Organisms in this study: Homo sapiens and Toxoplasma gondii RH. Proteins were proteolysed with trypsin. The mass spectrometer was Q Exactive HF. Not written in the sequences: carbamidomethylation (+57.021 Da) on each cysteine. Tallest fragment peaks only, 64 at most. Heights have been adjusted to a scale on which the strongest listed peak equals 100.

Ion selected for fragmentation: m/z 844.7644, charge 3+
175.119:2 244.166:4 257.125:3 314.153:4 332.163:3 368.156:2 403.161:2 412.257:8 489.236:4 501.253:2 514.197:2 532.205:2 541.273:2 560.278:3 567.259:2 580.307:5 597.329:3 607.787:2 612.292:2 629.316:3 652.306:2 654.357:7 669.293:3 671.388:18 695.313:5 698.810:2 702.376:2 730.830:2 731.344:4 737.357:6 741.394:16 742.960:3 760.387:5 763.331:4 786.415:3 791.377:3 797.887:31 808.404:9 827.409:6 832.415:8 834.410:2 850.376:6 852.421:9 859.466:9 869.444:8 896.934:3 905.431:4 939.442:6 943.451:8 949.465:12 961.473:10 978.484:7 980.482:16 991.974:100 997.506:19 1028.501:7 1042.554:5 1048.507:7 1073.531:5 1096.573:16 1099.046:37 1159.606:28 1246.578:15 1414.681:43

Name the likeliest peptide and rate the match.
#1 YFQQQLMLQQQVQQSGGQPAPK (near certain)

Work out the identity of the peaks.
244.166: y2
412.257: y4
501.253: internal QQLM
567.259: b4
580.307: y6-NH3
597.329: y6
654.357: y7
695.313: b5
741.394: y8
791.377: b6-NH3
808.404: b6
852.421: y9-NH3
869.444: y9
939.442: b7
980.482: y10-NH3
997.506: y10
1096.573: y11

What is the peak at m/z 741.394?
m/z 741.394 is due to y8, that is, the last 8 residues (SGGQPAPK), charge 1+.

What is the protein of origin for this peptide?
Prefoldin subunit 5, putative (BN1205_100120, B9PJ06, Toxoplasma gondii), residues 157 to 178.

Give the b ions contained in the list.
b4, b5, b6 and b7.

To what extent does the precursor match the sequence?
The calculated value is m/z 844.7603, and the resulting error is +4.8 ppm.